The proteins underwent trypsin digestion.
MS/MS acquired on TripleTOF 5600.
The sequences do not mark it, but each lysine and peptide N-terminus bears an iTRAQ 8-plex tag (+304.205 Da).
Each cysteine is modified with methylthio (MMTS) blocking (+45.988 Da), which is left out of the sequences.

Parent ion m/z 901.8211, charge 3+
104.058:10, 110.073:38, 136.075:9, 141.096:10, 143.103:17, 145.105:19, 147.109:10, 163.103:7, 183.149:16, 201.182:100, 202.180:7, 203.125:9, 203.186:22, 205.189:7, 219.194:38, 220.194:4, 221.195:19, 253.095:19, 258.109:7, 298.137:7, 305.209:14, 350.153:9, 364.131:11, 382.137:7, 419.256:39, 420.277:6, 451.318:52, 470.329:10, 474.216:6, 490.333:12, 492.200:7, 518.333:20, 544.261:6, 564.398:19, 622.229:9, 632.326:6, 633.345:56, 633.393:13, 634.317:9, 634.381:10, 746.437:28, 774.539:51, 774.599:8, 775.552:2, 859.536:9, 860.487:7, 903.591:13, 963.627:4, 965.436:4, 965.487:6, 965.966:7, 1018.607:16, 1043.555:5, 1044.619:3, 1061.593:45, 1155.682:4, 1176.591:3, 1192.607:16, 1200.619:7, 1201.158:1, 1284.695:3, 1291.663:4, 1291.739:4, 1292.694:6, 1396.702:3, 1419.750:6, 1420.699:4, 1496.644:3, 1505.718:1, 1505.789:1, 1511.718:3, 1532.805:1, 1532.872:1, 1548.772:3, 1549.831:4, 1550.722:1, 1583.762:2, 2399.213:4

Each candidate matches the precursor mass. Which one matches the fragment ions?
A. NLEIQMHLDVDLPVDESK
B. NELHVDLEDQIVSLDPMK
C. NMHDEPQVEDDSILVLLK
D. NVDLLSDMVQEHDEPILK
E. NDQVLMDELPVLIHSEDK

Which one? D, NVDLLSDMVQEHDEPILK. The b and y ion matches total 3 for A, 2 for B, 3 for C, 17 for D and 2 for E.

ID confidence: 99%
Matched peaks: 633.345 (b3); 451.318 (y1); 774.539 (y4); 1061.593 (b7); 419.256 (b1); 110.073 (H immonium); 746.437 (b4); 518.333 (b2); 253.095 (internal HD); 564.398 (y2); 1018.607 (y6); 1192.607 (b8); 903.591 (y5); 490.333 (a2); 859.536 (b5); 258.109 (internal QE); 382.137 (internal EHD); 1419.750 (b10); 1043.555 (b7-H2O); 1291.663 (b9); 1155.682 (y7); 1284.695 (y8); 1548.772 (b11)